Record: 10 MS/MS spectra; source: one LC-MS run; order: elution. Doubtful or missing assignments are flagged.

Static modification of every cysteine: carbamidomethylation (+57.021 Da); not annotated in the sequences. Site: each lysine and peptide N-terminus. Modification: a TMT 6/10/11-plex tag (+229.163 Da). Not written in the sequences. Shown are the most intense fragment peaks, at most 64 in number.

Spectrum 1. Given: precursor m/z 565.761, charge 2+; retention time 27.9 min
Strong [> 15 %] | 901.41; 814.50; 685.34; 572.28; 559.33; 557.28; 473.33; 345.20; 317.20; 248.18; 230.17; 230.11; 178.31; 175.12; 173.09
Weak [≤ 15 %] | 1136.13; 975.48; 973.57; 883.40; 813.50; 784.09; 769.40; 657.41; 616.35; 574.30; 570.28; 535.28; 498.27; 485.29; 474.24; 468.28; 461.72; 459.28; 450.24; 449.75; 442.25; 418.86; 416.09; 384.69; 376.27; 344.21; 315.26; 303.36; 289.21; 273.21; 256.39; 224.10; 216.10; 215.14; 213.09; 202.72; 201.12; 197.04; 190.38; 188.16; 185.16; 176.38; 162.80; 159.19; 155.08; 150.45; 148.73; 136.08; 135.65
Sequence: DPDQTDGPG
Certainty: 0.99
Peaks accounted for: 173.09 y2 | 230.11 y3 | 345.20 b1 | 442.25 b2 | 557.28 b3 | 685.34 b4 | 901.41 b6 | 155.08 y2-18 | 883.40 b6-18 | 317.20 a1 | 230.17 tag ion

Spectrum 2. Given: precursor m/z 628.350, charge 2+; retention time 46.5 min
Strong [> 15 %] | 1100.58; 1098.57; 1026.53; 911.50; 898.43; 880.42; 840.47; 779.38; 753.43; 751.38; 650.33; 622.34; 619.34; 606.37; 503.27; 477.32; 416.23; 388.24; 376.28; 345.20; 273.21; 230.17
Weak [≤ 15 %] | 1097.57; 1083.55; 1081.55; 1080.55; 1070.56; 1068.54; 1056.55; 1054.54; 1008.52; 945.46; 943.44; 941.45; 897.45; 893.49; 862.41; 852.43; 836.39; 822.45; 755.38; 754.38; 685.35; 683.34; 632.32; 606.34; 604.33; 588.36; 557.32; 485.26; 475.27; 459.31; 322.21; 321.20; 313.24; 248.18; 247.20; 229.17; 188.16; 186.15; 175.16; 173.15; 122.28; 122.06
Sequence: DASFETK
Certainty: 0.99
Peaks accounted for: 376.28 y1 | 477.32 y2 | 606.37 y3 | 753.43 y4 | 840.47 y5 | 911.50 y6 | 345.20 b1 | 416.23 b2 | 503.27 b3 | 650.33 b4 | 779.38 b5 | 880.42 b6 | 459.31 y2-18 | 588.36 y3-18 | 822.45 y5-18 | 893.49 y6-18 | 485.26 b3-18 | 632.32 b4-18 | 862.41 b6-18 | 388.24 a2 | 475.27 a3 | 622.34 a4 | 751.38 a5 | 852.43 a6 | 619.34 parent-18(2+) | 230.17 tag ion

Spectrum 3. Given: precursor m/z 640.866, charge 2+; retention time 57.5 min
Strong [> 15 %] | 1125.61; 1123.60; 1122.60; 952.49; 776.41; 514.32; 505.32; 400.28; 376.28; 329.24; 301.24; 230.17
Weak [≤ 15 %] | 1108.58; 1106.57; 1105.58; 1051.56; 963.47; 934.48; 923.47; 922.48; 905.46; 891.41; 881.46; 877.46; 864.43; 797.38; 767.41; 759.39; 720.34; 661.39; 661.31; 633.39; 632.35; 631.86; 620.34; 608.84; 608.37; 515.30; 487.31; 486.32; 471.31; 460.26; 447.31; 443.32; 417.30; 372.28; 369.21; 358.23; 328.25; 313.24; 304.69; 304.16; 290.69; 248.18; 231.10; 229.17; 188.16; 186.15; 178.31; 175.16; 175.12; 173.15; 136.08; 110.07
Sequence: VANFDEK
Certainty: 0.99
Peaks accounted for: 376.28 y1 | 505.32 y2 | 620.34 y3 | 767.41 y4 | 881.46 y5 | 952.49 y6 | 329.24 b1 | 400.28 b2 | 514.32 b3 | 661.39 b4 | 776.41 b5 | 905.46 b6 | 487.31 y2-18 | 864.43 y5-17 | 934.48 y6-18 | 759.39 b5-17 | 301.24 a1 | 372.28 a2 | 486.32 a3 | 633.39 a4 | 877.46 a6 | 631.86 parent-18(2+) | 632.35 parent-17(2+) | 230.17 tag ion

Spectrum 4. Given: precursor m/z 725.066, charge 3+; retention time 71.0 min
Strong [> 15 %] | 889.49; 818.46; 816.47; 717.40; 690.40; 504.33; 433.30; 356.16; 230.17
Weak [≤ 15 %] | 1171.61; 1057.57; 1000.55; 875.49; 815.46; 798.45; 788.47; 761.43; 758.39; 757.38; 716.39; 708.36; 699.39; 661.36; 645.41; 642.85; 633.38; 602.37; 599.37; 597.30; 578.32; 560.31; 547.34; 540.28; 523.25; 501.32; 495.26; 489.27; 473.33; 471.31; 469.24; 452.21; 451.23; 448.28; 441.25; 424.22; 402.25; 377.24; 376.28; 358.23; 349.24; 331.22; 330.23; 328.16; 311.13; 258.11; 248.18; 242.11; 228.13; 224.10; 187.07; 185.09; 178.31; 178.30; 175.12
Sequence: TAVTDVPSGNLAGAGEAGK
Certainty: 0.99
Peaks accounted for: 376.28 y1 | 433.30 y2 | 504.33 y3 | 633.38 y4 | 690.40 y5 | 761.43 y6 | 818.46 y7 | 889.49 y8 | 331.22 b1 | 402.25 b2 | 501.32 b3 | 602.37 b4 | 717.40 b5 | 816.47 b6 | 1000.55 b8 | 1057.57 b9 | 1171.61 b10 | 578.32 y11-18(2+) | 699.39 b5-18 | 798.45 b6-18 | 473.33 a3 | 788.47 a6 | 185.09 int(PS) | 187.07 int(GE) | 224.10 int(PSG-18) | 228.13 int(NL) | 242.11 int(PSG) | 258.11 int(AGE) | 356.16 int(PSGN) | 469.24 int(PSGNL) | 540.28 int(PSGNLA) | 230.17 tag ion

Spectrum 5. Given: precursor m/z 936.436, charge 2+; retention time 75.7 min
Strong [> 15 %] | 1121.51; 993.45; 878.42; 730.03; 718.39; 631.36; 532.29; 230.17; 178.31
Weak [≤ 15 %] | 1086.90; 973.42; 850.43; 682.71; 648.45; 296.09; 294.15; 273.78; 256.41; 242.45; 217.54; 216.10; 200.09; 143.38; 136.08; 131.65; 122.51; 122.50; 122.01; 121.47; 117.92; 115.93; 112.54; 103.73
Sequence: QSSVSCDQSSQLVSM
Certainty: 0.80
Peaks accounted for: 532.29 b3 | 631.36 b4 | 718.39 b5 | 878.42 b6 | 993.45 b7 | 1121.51 b8 | 850.43 a6 | 216.10 int(QS) | 230.17 tag ion

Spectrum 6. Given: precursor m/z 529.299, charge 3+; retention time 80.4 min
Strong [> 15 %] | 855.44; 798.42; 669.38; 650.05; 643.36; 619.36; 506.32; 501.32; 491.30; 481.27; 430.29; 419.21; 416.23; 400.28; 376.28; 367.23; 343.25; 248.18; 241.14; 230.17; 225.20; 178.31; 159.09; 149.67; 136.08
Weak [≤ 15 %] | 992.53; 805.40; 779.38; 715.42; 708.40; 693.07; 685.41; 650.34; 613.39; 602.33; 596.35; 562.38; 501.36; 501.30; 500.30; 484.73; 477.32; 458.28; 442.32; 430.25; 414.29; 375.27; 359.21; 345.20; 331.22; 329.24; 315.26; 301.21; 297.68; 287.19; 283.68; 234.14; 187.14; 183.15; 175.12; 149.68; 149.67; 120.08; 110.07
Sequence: HNLNYWQLLR
Certainty: 0.60
Peaks accounted for: 175.12 y1 | 715.42 y5 | 992.53 y7 | 367.23 b1 | 481.27 b2 | 241.14 b2(2+) | 297.68 b3(2+) | 708.40 b4 | 110.07 immonium H | 136.08 immonium Y | 159.09 immonium W | 230.17 tag ion

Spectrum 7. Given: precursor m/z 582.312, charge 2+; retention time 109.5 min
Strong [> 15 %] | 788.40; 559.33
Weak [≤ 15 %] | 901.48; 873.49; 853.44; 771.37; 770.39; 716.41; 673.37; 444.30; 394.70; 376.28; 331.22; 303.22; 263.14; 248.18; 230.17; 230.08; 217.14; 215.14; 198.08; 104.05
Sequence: TLDNDIML
Certainty: 0.99
Peaks accounted for: 263.14 y2 | 331.22 b1 | 444.30 b2 | 559.33 b3 | 673.37 b4 | 788.40 b5 | 901.48 b6 | 770.39 b5-18 | 771.37 b5-17 | 303.22 a1 | 873.49 a6 | 230.08 int(DN) | 104.05 immonium M | 230.17 tag ion

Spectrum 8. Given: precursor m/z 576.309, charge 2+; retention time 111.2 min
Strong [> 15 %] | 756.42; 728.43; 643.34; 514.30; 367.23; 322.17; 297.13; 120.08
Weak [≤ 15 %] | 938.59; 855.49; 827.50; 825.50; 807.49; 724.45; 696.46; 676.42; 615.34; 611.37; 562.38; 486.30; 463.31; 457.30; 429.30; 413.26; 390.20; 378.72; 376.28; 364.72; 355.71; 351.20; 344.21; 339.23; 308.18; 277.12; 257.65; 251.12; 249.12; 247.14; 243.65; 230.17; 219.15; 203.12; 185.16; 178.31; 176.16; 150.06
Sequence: HFELVFM
Certainty: 0.99
Peaks accounted for: 150.06 y1 | 297.13 y2 | 367.23 b1 | 514.30 b2 | 643.34 b3 | 756.42 b4 | 378.72 b4(2+) | 855.49 b5 | 339.23 a1 | 486.30 a2 | 615.34 a3 | 728.43 a4 | 827.50 a5 | 219.15 int(VF-28) | 247.14 int(VF) | 249.12 int(FE-28) | 277.12 int(FE) | 390.20 int(FEL) | 120.08 immonium F | 230.17 tag ion

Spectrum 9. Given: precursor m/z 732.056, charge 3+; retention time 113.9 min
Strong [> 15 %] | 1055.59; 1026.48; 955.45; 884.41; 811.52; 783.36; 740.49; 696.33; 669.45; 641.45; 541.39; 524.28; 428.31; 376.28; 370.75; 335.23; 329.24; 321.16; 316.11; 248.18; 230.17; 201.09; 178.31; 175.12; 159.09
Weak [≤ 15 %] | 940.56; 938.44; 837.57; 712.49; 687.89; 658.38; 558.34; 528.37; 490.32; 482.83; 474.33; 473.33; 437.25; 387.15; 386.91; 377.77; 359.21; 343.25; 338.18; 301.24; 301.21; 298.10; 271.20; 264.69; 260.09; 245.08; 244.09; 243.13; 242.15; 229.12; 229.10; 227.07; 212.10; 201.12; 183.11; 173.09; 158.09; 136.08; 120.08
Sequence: VVIQAAEDLAATSGDSVYR
Certainty: 0.99
Peaks accounted for: 175.12 y1 | 338.18 y2 | 437.25 y3 | 524.28 y4 | 696.33 y6 | 783.36 y7 | 884.41 y8 | 955.45 y9 | 1026.48 y10 | 329.24 b1 | 428.31 b2 | 541.39 b3 | 669.45 b4 | 740.49 b5 | 811.52 b6 | 940.56 b7 | 1055.59 b8 | 158.09 y1-17 | 321.16 y2-17 | 301.24 a1 | 641.45 a4 | 712.49 a5 | 173.09 int(AT) | 201.09 int(AE) | 201.12 int(DL-28) | 227.07 int(ED-18) | 229.12 int(DL) | 242.15 int(IQ) | 245.08 int(ED) | 260.09 int(SGD) | 298.10 int(AED-18) | 316.11 int(AED) | 387.15 int(AAED) | 136.08 immonium Y | 230.17 tag ion

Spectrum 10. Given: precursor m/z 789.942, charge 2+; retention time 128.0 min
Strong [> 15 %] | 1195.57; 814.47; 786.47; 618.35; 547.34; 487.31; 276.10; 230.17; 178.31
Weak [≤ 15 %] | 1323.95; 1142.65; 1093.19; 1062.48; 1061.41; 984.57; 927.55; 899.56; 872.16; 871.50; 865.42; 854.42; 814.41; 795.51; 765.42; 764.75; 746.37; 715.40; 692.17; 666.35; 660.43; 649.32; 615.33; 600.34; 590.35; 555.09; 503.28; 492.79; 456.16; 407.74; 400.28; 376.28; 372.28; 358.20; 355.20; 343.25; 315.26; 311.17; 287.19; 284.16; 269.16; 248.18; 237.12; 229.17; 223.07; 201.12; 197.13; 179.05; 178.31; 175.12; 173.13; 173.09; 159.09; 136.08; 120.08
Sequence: GLSMPVLGGTVTAF
Certainty: 0.99
Peaks accounted for: 237.12 y2 | 765.42 y8 | 287.19 b1 | 400.28 b2 | 487.31 b3 | 618.35 b4 | 715.40 b5 | 814.47 b6 | 927.55 b7 | 984.57 b8 | 1142.65 b10 | 600.34 b4-18 | 372.28 a2 | 590.35 a4 | 786.47 a6 | 899.56 a7 | 173.09 int(TA) | 173.13 int(LS-28) | 197.13 int(PV) | 201.12 int(LS) | 120.08 immonium F | 230.17 tag ion

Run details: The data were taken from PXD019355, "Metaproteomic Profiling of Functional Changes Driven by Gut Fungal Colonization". Derived from Mus musculus. Cleaved with trypsin. The mass spectrometer used was Orbitrap Fusion Lumos, with HCD as the fragmentation method.